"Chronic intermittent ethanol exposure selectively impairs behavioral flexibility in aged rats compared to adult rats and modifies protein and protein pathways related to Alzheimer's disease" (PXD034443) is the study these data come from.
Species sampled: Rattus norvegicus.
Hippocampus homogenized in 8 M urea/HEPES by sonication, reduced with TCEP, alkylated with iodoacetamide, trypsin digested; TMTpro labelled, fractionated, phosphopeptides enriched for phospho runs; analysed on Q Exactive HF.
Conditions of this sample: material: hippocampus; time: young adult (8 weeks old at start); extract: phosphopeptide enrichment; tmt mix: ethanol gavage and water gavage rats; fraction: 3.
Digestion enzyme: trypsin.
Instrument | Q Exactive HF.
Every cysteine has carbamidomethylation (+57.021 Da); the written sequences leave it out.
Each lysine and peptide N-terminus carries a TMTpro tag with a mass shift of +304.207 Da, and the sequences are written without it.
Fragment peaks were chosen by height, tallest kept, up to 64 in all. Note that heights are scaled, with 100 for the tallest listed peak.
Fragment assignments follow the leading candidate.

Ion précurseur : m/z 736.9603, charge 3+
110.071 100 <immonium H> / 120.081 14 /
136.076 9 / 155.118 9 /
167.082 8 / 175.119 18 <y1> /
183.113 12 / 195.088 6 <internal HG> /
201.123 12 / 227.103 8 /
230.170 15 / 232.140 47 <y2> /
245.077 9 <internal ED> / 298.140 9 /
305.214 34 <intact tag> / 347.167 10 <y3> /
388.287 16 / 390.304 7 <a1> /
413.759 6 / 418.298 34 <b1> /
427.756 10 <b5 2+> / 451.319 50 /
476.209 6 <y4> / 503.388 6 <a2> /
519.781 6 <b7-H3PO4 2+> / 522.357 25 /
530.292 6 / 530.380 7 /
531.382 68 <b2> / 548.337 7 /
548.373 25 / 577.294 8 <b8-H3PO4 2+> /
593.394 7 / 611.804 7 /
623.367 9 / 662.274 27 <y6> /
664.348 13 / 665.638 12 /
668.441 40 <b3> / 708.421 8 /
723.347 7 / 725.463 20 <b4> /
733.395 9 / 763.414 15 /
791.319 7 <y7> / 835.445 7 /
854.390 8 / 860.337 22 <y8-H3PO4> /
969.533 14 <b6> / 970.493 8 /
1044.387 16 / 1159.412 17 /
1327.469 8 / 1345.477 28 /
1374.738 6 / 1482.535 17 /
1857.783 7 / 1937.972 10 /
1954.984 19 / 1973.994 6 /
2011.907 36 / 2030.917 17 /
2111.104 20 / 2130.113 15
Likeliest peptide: LIHGEDS(+79.97)DS(+79.97)EGEEDGR (firm, 99%)
Mods: phosphorylation on S7 and phosphorylation on S9; Elemental formula: C76[13C]7H132N22[15N]2O42P2; Mass error: +0.4 ppm; Explained intensity: 47%; Backbone bonds with an ion: 12 of 15; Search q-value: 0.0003; Protein: (E3-independent) E2 ubiquitin-conjugating enzyme (Ube2o, A0A8I6A0W6); Protein positions: 79-94